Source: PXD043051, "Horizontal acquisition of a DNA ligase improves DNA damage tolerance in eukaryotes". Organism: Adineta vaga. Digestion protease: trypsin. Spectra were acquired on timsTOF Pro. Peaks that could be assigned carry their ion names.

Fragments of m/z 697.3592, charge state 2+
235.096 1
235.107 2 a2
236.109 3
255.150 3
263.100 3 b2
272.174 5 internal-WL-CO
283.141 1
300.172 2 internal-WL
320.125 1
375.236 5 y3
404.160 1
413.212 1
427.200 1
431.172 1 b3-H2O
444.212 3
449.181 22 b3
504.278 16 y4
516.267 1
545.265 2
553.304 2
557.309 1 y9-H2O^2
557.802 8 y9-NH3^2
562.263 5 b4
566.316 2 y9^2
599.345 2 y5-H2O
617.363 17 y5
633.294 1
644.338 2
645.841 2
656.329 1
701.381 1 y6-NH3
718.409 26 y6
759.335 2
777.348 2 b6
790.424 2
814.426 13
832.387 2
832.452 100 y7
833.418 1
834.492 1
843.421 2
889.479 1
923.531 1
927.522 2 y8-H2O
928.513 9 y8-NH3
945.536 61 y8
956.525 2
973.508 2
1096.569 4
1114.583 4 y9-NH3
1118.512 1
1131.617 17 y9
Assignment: DFWLNTLESIR
Probability: 99%
Modified residues: none | Chemical formula: C64H96N16O19 | Precursor error: +0.1 ppm | Share of listed intensity explained: 83% | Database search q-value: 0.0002 | Order not fixed by the main ion series: D1-F2, S9-R11